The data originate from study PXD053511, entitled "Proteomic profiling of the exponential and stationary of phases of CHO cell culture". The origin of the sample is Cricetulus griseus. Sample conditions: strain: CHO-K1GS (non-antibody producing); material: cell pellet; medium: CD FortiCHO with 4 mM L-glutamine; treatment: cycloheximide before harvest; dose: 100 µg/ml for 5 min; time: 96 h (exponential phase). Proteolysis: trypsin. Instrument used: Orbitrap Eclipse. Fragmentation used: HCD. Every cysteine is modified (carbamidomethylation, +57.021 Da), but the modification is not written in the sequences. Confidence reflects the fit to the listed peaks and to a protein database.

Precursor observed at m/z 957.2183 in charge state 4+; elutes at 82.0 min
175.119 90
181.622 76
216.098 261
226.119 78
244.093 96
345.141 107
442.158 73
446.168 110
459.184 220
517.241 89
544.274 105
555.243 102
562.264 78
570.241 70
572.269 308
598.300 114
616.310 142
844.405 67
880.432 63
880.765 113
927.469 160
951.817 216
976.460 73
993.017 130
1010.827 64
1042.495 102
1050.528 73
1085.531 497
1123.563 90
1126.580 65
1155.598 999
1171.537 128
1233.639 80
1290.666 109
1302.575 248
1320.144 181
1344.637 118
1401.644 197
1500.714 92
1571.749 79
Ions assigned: {"y1 +R": 175.119, "y8": 927.469, "y9 +D": 1042.495, "y10 +E": 1171.537, "y11 +M": 1302.575, "y12 +V": 1401.644, "y13 +V": 1500.714, "y14 +A": 1571.749, "y24 2+": 1320.144, "y24 3+": 880.432, "y30 3+": 1085.531, "b2 +SQ": 216.098, "b3 +E": 345.141, "b4 +N": 459.184, "b5 +I": 572.269, "b4-NH3": 442.158, "b5-NH3": 555.243, "a5": 544.274, "int. PQ": 226.119, "int. EN": 244.093, "int. PQGFS": 517.241, "int. PQGFSV": 616.310, "y24 3+ 13C": 880.765}
Call: SQENIPQGFSVPNKEGLDQSVAVVMEDSSQHEALR (probable, 90%)
Chemical formula: C161H257N47O59S
Monoisotopic mass: 3824.8275 Da
Intensity explained: 58%
Backbone bonds with an ion: 13 of 34
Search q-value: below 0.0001
Measured neutral mass: 3824.844 Da
Stretches of unproven order: S1-Q2, P6-V11, P12-V21, S28-L34